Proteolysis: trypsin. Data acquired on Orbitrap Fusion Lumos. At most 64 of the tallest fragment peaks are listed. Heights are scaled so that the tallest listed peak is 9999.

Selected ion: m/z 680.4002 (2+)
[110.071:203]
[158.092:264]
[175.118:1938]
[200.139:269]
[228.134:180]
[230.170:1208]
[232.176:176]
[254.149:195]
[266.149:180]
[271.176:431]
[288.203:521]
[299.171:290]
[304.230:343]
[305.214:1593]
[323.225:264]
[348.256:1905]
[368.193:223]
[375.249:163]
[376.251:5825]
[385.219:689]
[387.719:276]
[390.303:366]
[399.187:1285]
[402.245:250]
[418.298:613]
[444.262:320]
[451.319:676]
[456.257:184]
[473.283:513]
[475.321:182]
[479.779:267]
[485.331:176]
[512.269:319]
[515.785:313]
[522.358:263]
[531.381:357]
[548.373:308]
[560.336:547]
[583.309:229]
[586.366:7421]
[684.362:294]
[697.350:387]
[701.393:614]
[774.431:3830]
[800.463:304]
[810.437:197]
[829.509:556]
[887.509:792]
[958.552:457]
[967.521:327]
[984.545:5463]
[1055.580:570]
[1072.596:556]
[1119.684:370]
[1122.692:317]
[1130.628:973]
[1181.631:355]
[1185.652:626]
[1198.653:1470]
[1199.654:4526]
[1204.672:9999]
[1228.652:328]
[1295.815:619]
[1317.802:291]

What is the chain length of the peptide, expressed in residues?
The peptide is 10 residues long.

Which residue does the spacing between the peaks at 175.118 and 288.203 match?
They sit 113.085 apart, and that matches leucine or isoleucine (L/I) (residue mass 113.084).

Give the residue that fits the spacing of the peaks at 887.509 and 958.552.
Gap 71.043: alanine (A), residue mass 71.037.

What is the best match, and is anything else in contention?
[TMTpro]-APSVDIANIR
Certainty: confident, 99%

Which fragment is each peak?
175.118 (y1+) | 288.203 (y2+) | 402.245 (y3+) | 473.283 (y4+) | 586.366 (y5+) | 701.393 (y6+) | 800.463 (y7+) | 984.545 (y9+) | 376.251 (b1+) | 560.336 (b3+) | 774.431 (b5+) | 887.509 (b6+) | 958.552 (b7+) | 1072.596 (b8+) | 158.092 (y1-NH3+) | 271.176 (y2-NH3+) | 385.219 (y3-NH3+) | 456.257 (y4-NH3+) | 684.362 (y6-NH3+) | 967.521 (y9-NH3+) | 348.256 (a1+) | 200.139 (internal NI-CO) | 228.134 (internal NI) | 299.171 (internal IAN) | 399.187 (internal PSVD) | 512.269 (internal PSVDI) | 583.309 (internal PSVDIA) | 305.214 (tag ion)

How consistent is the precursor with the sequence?
The error is +1.2 ppm relative to the theoretical m/z of 680.3994.